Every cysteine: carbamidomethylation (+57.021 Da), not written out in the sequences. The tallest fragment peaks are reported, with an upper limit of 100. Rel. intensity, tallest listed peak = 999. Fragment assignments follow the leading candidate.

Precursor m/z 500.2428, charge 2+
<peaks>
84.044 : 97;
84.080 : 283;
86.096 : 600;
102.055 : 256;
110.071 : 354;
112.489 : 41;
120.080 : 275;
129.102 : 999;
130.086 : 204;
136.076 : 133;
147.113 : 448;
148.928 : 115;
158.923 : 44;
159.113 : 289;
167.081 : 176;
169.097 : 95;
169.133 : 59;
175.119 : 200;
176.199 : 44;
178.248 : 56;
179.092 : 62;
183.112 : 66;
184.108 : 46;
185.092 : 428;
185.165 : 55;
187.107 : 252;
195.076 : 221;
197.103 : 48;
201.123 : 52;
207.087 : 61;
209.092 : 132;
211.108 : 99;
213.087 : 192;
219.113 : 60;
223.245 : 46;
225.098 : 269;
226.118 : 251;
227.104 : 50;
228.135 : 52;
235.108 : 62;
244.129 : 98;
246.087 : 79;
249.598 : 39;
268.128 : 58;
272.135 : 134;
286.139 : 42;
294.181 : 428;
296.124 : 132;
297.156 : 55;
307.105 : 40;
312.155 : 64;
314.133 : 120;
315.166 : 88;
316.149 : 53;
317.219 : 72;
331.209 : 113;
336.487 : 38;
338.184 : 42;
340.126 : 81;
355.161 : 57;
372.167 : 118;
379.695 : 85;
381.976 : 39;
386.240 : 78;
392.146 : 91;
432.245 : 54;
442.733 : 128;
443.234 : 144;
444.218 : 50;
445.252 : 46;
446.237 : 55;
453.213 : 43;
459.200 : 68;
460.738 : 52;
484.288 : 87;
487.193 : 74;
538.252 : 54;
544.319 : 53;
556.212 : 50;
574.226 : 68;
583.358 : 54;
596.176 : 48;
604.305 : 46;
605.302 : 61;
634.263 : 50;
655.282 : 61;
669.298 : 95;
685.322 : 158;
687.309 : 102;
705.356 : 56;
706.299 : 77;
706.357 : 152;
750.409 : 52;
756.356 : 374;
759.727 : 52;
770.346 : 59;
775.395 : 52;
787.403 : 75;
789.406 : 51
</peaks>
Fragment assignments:
mz,ion
147.113,y1 +K
294.181,y2 +F
538.252,y4 +ED
685.322,y5 +F
756.356,y6 +A
442.733,y7^2 +K
244.129,b2 +DK
315.166,b3 +A
706.299,b6 +FED
129.102,y1-H2O
130.086,y1-NH3
226.118,b2-H2O
227.104,b2-NH3
297.156,b3-H2O
392.146,internal FED
84.044,Imm-E-H2O
84.080,Imm-K-NH3
102.055,Imm-E
120.080,Imm-F
443.234,y7^2 iso1
Proposed peptide: DKAFEDFK
Estimated probability: 99%
Could also be: none
Elemental formula: C46H66N10O15 | Theoretical neutral mass: 998.4709 Da | Bonds covered: 6 of 7 | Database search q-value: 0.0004 | Observed mass: 998.471 Da | Order taken from the database: E5-D6

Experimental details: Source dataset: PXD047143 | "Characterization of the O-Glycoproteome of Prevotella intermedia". Sample species: Prevotella intermedia ATCC 25611 = DSM 20706. Experimental condition: strain: ATCC 25611. Peptides were produced with trypsin as the protease. Measured on Orbitrap Fusion Lumos.